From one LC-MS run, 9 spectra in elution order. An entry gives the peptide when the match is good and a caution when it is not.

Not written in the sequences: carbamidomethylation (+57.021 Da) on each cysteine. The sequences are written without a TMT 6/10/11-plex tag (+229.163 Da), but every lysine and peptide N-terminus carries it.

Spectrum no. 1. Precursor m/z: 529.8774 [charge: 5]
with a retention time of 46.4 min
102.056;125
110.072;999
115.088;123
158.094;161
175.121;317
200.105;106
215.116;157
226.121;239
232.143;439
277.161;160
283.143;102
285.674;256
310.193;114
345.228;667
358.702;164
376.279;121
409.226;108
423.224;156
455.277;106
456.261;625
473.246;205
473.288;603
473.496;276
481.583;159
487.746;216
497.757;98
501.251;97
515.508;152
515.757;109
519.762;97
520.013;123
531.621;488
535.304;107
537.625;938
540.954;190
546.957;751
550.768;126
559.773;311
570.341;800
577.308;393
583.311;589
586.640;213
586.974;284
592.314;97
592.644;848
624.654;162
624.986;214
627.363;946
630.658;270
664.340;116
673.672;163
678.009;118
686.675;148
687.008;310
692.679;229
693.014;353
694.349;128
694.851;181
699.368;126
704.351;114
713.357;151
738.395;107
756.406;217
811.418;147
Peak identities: y1 (175.121), y2 (232.143), y3 (345.228), y4 (473.288), y5 (570.341), y5++ (285.674), y6 (627.363), y7 (756.406), b4++ (358.702), b5++ (423.224), b6++ (487.746), b13+++ (592.644), b14+++ (630.658), b15+++ (673.672), b16+++ (692.679), y1-NH3 (158.094), y2-NH3 (215.116), y4-H2O (455.277), y4-NH3 (456.261), y5-NH3++ (277.161), y7-H2O (738.395), b4-NH3 (699.368), internal QP (226.121), internal GPQ (283.143), immonium E (102.056), immonium H (110.072), b16+++ isotope (693.014)
Plausible peptides:
1. TNRDEEQPARPVH(ox)NEGPQIGR 25%
2. TNRDEEQPARP(ox)VHNEGPQIGR 20%
3. TNRDEEQP(ox)ARPVHNEGPQIGR 20%
The peaks do not settle the modification site.

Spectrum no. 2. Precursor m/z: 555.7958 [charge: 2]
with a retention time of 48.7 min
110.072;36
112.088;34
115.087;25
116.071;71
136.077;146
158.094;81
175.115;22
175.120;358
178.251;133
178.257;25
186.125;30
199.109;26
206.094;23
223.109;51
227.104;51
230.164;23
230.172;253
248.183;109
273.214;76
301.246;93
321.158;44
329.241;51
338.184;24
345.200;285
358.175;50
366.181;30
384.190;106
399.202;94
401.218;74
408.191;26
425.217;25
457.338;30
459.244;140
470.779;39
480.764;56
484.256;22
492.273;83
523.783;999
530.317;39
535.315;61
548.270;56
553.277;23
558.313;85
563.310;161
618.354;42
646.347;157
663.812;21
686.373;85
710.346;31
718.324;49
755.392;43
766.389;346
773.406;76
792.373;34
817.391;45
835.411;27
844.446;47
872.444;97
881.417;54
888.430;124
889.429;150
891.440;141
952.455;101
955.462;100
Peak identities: y1 (175.120), y2 (338.184), y3 (425.217), y4 (553.277), y6 (766.389), b1 (345.200), b2 (459.244), b3 (558.313), b4 (686.373), b5 (773.406), y1-NH3 (158.094), y2-NH3 (321.158), y3-NH3 (408.191), b5-H2O (755.392), a3 (530.317), immonium R-NH3 (112.088), immonium Y (136.077), whole tag (230.172)
Plausible peptides:
1. N(deam)NVQSYR 99%
Precursor error: +9.2 ppm
Explained intensity: 35%
Backbone bonds with an ion: 6 of 6
Species: Desulfitobacterium hafniense

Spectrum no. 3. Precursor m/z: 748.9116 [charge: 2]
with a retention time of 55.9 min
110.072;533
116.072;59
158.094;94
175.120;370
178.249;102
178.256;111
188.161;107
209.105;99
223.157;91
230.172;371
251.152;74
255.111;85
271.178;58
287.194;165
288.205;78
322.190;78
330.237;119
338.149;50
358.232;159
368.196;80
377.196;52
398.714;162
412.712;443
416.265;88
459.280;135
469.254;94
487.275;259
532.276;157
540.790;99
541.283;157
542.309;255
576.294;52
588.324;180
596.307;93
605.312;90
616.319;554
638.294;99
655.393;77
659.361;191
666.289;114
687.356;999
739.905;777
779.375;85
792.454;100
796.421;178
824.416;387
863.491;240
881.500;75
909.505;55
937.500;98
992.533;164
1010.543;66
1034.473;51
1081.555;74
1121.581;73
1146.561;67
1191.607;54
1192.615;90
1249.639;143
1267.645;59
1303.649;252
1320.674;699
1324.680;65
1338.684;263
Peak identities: nothing assigned
Plausible peptides: no confident match

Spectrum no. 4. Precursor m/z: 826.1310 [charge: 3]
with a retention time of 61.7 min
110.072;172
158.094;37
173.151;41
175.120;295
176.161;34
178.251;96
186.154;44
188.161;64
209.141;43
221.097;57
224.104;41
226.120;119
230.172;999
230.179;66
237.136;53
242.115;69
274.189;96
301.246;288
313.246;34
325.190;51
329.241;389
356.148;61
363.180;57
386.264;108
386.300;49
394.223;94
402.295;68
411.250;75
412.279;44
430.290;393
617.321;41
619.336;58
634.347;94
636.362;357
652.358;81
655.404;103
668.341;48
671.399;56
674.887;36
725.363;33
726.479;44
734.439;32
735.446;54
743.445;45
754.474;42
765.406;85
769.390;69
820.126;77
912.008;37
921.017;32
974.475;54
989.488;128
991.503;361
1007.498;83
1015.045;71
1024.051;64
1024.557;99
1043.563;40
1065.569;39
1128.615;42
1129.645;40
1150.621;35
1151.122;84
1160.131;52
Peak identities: y1 (175.120), y2 (274.189), y3 (411.250), y5 (636.362), y6 (765.406), y8 (991.503), y9++ (674.887), y15++ (1024.051), b1 (329.241), b2 (430.290), b4 (671.399), b8 (1128.615), b9++ (743.445), b12++ (921.017), y1-NH3 (158.094), y3-NH3 (394.223), y5-NH3 (619.336), y8-NH3 (974.475), y15-H2O++ (1015.045), y16-H2O++ (1065.569), b2-H2O (412.279), b9-H2O++ (734.439), b12-H2O++ (912.008), b14-H2O++ (1024.557), a1 (301.246), a2 (402.295), p-H2O+++ (820.126), internal HV-CO (209.141), internal PQ (226.120), internal HV (237.136), internal P(ox)Q (242.115), internal PEE (356.148), internal PQH (363.180), immonium H (110.072), whole tag (230.172)
Plausible peptides:
1. VTP(ox)QVTEQKPEEPQHVR 30%

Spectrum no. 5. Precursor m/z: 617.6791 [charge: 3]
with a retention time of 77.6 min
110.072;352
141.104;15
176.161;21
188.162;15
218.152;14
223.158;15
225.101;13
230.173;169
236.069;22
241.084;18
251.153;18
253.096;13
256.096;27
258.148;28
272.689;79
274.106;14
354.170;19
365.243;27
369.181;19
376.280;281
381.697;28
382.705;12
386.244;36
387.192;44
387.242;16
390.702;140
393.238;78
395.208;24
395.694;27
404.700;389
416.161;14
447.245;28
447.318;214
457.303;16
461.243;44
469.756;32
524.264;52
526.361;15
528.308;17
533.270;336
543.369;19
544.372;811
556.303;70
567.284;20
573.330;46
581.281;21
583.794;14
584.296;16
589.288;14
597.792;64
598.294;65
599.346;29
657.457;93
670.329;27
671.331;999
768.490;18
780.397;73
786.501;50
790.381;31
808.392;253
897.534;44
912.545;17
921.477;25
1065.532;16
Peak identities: nothing assigned
Plausible peptides: no reliable match

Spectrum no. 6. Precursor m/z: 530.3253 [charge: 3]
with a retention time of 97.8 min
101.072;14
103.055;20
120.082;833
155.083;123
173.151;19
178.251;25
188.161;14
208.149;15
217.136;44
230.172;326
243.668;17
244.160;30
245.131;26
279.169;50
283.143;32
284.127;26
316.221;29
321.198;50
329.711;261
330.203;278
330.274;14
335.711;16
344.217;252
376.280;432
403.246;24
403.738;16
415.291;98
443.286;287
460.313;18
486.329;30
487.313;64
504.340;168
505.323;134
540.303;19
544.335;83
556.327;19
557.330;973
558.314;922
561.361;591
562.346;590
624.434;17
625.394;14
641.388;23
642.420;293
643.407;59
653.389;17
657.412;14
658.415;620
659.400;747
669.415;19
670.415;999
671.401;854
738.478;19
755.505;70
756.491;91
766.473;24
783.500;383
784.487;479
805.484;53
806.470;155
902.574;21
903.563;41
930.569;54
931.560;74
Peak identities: y1 (376.280), y2 (505.323), y3 (562.346), y4 (659.400), y4++ (330.203), y5 (806.470), y5++ (403.738), b1 (344.217), b2 (443.286), b3 (557.330), b4 (670.415), b5 (783.500), b6 (930.569), y2-H2O (487.313), y3-H2O (544.335), y4-H2O (641.388), b3-NH3 (540.303), b4-NH3 (653.389), b5-NH3 (766.473), a1 (316.221), a2 (415.291), a4 (642.420), a5 (755.505), a6 (902.574), internal PG (155.083), internal FP-CO (217.136), internal FP (245.131), internal PGQ(deam) (284.127), immonium F (120.082), whole tag (230.172)
Plausible peptides:
1. NVNLIFPGQ(deam)K 75%

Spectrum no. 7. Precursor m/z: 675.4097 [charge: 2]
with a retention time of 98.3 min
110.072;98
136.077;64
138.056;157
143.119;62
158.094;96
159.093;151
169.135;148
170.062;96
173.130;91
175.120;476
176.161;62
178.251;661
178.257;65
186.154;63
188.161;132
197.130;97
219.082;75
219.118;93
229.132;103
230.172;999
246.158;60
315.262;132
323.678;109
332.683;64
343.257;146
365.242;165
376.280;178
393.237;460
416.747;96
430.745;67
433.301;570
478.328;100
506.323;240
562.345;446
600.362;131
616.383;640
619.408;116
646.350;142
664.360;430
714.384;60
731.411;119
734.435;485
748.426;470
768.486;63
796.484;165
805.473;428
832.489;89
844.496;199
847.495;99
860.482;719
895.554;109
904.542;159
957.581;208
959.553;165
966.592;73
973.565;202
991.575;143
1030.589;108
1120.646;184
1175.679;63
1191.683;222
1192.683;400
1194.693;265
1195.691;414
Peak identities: y1 (175.120), y2 (246.158), y6 (616.383), y7 (731.411), y8 (844.496), y9 (957.581), b1 (393.237), b2 (506.323), b3 (619.408), b4 (734.435), b5 (805.473), b6 (904.542), b7 (991.575), y1-NH3 (158.094), y2-NH3 (229.132), y7-NH3 (714.384), b7-H2O (973.565), a1 (365.242), a2 (478.328), immonium Y (136.077), whole tag (230.172)
Plausible peptides:
1. YIIDAVSIAR 99%
Precursor error: +9.7 ppm
Explained intensity: 40%
Backbone bonds with an ion: 9 of 9
Species: Desulfitobacterium hafniense

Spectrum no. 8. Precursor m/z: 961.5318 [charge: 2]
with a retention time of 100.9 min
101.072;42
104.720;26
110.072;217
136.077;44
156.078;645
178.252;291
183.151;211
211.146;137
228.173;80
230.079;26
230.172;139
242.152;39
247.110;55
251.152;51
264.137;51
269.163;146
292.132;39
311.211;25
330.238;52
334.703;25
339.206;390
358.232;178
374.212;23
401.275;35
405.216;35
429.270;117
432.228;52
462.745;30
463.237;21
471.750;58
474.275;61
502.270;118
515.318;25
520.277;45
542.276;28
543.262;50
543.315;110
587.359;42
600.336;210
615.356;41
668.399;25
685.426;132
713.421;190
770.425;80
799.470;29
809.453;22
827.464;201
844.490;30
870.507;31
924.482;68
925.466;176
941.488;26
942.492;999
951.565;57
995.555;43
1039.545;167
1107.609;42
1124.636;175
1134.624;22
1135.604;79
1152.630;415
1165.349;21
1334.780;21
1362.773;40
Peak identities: y1 (156.078), y2 (269.163), y3 (432.228), y6 (770.425), b1 (358.232), b2 (429.270), b3 (543.315), b4 (600.336), b5 (713.421), b6 (827.464), b7 (942.492), b8 (1039.545), b9 (1152.630), b11 (1362.773), y2-H2O (251.152), y4-H2O (542.276), y4-NH3 (543.262), b6-H2O (809.453), b7-H2O (924.482), b7-NH3 (925.466), b9-H2O (1134.624), b9-NH3 (1135.604), a1 (330.238), a2 (401.275), a3 (515.318), a5 (685.426), a6 (799.470), a9 (1124.636), a11 (1334.780), internal PI-CO (183.151), internal PI (211.146), internal ND (230.079), internal LQ (242.152), internal QY-CO (264.137), internal QY (292.132), internal PLQ (339.206), internal LQY (405.216), internal PLQY (502.270), internal PLQYL (615.356), immonium Q (101.072), immonium H (110.072), immonium Y (136.077), whole tag (230.172)
Plausible peptides:
1. QANGLNDPIPLQYLH 99%
Precursor error: +12.0 ppm
Explained intensity: 85%
Backbone bonds with an ion: 13 of 14
Species: Desulfitobacterium hafniense

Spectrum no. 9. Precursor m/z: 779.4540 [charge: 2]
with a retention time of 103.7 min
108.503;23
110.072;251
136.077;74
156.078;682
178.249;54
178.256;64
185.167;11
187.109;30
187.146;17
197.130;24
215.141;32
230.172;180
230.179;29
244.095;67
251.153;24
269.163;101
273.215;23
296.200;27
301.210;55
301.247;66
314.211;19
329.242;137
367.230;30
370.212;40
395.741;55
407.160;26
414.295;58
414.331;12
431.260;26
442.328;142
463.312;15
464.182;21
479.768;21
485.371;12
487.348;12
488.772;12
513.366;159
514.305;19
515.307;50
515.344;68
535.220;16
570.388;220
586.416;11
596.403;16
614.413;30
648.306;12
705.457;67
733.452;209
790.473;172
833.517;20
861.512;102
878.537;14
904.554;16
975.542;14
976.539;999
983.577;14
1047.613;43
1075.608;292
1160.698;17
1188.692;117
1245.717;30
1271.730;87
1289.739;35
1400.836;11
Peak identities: y1 (156.078), y2 (269.163), y3 (370.212), b1 (329.242), b2 (442.328), b3 (513.366), b4 (570.388), b5 (733.452), b6 (790.473), b7 (861.512), b8 (976.539), b9 (1075.608), b10 (1188.692), b11 (1289.739), y2-H2O (251.153), b11-H2O (1271.730), a1 (301.247), a2 (414.331), a3 (485.371), a5 (705.457), a7 (833.517), a9 (1047.613), a10 (1160.698), internal LT-CO (187.146), internal LT-H2O (197.130), internal LT (215.141), internal GAD (244.095), internal VLT-H2O (296.200), internal VLT (314.211), internal YGAD (407.160), immonium H (110.072), immonium Y (136.077), whole tag (230.172)
Plausible peptides:
1. VLAGYGADVLTIH 99%
Precursor error: +10.8 ppm
Explained intensity: 84%
Backbone bonds with an ion: 12 of 12
Species: Desulfitobacterium hafniense

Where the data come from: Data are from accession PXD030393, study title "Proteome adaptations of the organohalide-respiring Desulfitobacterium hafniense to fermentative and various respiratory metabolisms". Biological source: Desulfitobacterium hafniense DCB-2. The peptides come from proteins digested with trypsin. Fragment spectra were generated by HCD and measured on Orbitrap Fusion Lumos.